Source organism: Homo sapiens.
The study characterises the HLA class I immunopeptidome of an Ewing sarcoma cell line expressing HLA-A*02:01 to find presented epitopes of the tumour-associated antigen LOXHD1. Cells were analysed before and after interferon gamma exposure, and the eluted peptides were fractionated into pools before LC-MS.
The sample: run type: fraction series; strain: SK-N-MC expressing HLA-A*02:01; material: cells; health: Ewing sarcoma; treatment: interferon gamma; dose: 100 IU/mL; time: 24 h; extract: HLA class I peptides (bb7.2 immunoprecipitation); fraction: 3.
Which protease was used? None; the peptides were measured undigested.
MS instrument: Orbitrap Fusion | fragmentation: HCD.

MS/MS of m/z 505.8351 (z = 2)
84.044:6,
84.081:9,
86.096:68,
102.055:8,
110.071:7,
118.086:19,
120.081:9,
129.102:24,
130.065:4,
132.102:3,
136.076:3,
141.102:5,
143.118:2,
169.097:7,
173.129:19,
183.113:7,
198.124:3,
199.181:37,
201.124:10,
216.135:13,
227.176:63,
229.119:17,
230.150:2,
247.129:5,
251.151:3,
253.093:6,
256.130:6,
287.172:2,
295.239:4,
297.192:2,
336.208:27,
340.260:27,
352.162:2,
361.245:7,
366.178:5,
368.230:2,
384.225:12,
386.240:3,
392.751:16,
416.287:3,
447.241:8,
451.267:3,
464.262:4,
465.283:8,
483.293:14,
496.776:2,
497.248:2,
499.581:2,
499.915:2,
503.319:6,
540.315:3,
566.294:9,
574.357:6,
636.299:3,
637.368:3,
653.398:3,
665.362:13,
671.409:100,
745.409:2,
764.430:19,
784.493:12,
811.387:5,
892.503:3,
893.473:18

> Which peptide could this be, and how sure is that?
#1 ILIPASKVGL - 99%

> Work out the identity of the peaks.
84.081	K-NH3 immonium
86.096	L/I immonium
132.102	y1
141.102	PA-CO internal
169.097	PA internal
198.124	SK-H2O internal
199.181	a2
216.135	SK internal
227.176	b2
256.130	PAS internal
287.172	ASK internal
336.208	y7²⁺
340.260	b3
384.225	PASK internal
386.240	ASKV internal
392.751	y8²⁺
416.287	y4
483.293	PASKV internal
503.319	y5
540.315	PASKVG internal
574.357	y6
653.398	y7-H2O
671.409	y7
784.493	y8
Likely co-fragmented peptide: SILHDVVEV/2 at m/z 505.78, with y1 118.086, b2 201.124, y2 247.129, b4 451.267, b5 566.294, b6 665.362, b7 764.430, b8 893.473